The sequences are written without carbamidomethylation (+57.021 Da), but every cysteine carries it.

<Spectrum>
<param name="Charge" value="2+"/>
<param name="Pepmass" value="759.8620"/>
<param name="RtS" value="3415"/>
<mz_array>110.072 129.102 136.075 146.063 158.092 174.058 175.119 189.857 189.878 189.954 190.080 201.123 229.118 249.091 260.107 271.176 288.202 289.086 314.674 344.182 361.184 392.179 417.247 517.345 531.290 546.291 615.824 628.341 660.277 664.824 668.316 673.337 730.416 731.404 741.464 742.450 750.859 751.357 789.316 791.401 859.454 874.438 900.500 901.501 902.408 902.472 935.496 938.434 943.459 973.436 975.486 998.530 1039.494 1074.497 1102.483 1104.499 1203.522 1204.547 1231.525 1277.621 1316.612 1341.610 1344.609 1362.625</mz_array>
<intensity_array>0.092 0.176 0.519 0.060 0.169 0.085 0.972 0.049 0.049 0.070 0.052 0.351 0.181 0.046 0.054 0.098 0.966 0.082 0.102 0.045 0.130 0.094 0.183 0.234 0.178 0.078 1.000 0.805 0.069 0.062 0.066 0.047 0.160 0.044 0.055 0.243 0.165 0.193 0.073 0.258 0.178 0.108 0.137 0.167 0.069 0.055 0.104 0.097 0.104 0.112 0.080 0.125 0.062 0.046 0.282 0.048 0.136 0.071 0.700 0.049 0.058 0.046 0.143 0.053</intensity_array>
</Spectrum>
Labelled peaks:
mz,ion
175.119,y1 +R
288.202,y2 +L
417.247,y3 +E
546.291,y4 +E
730.416,y6 +LA
859.454,y7 +E
615.824,y10²⁺ +SQR
673.337,y11²⁺ +D
174.058,b1 +(+42.01)-M
289.086,b2 +D
660.277,b5 +SQR
789.316,b6 +E
902.408,b7 +L
973.436,b8 +A
1102.483,b9 +E
1231.525,b10 +E
1344.609,b11 +L
158.092,y1-NH3
271.176,y2-NH3
998.530,y8-NH3
664.824,y11-NH3²⁺
146.063,a1
1203.522,a10
1316.612,a11
750.859,parent-H2O²⁺
751.357,parent-NH3²⁺
Top hit: (+42.01)-MDSQRELAEELR, high, 99%
PTMs: acetylation on the N-terminus
Calculated mass: 1517.7144 Da
Share of listed intensity explained: 55%
Bonds covered: 9 of 11
Source protein: Kelch-like protein 41 (Klhl41, A2AUC9)
Neutral mass: 1517.709 Da
Residues the ladder does not order: S3-R5

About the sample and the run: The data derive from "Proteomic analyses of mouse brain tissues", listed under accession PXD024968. The material is from Mus musculus. The digestion used trypsin. MS/MS on Q Exactive HF, fragmentation by HCD.